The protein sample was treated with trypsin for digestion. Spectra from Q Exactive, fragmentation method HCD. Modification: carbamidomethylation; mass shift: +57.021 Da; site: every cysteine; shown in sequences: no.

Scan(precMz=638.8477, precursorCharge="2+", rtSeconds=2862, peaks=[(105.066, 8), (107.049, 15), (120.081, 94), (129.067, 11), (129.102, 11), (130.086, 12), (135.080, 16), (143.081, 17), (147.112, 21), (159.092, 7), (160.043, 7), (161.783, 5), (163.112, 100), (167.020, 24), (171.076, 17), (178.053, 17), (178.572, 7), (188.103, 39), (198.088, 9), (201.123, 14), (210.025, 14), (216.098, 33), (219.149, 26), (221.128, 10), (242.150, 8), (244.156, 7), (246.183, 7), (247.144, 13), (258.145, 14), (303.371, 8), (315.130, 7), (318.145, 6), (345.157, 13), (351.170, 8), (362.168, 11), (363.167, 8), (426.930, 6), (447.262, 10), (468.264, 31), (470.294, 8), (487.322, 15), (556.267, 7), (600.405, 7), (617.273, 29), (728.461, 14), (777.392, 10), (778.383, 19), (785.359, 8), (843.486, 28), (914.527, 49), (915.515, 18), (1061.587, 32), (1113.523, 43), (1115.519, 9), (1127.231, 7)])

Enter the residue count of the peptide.
11 amino acid residues.

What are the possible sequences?
NTFADQIQLVK (confident)

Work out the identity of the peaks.
mz,ion
147.112,y1
246.183,y2
487.322,y4
600.405,y5
728.461,y6
843.486,y7
914.527,y8
1061.587,y9
216.098,b2
363.167,b3
129.102,y1-18
130.086,y1-17
470.294,y4-17
198.088,b2-18
345.157,b3-18
188.103,a2
315.130,internal ADQ
120.081,F immonium

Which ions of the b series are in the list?
b2 and b3.